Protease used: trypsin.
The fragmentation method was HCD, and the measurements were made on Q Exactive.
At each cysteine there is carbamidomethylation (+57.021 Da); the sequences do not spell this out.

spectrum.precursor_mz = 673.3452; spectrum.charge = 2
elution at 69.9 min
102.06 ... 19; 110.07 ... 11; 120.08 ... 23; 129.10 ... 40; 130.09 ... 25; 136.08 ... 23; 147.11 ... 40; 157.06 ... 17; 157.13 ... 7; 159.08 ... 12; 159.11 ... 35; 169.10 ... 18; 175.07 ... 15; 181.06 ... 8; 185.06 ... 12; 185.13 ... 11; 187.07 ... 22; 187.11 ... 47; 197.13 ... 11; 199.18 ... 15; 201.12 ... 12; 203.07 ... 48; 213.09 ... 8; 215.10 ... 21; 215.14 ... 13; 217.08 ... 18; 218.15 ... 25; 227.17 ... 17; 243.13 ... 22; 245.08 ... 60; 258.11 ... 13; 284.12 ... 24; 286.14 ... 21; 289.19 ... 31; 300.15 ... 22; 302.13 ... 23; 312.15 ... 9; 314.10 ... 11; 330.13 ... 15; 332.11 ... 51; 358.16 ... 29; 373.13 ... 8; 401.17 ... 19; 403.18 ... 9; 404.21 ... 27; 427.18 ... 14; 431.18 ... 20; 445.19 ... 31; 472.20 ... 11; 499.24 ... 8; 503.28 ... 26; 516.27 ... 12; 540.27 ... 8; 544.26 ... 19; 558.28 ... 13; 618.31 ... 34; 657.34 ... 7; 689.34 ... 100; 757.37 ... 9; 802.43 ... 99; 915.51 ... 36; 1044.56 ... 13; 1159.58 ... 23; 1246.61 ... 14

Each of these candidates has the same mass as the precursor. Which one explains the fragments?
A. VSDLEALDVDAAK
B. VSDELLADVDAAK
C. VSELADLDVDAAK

B
Matching the b and y ions to the spectrum gives 13 for A, 17 for B and 9 for C.

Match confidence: firm, 99%
Fragment matches:
147.11 → y1
218.15 → y2
289.19 → y3
404.21 → y4
503.28 → y5
618.31 → y6
689.34 → y7
802.43 → y8
915.51 → y9
1044.56 → y10
1159.58 → y11
1246.61 → y12
187.11 → b2
302.13 → b3
431.18 → b4
544.26 → b5
657.34 → b6
129.10 → y1-H2O
130.09 → y1-NH3
201.12 → y2-NH3
169.10 → b2-H2O
284.12 → b3-H2O
159.11 → a2
403.18 → a4
516.27 → a5
157.13 → internal LA-CO
159.08 → internal AD-CO
175.07 → internal SD-CO
185.06 → internal SD-H2O
185.13 → internal LA
187.07 → internal AD
199.18 → internal LL-CO
203.07 → internal SD
215.10 → internal DV
215.14 → internal EL-CO
217.08 → internal DE-CO
227.17 → internal LL
243.13 → internal EL
245.08 → internal DE
258.11 → internal DAA
286.14 → internal ADV
300.15 → internal LAD
314.10 → internal SDE-H2O
330.13 → internal DVD
332.11 → internal SDE
358.16 → internal DEL
401.17 → internal ADVD
445.19 → internal SDEL
102.06 → Imm-E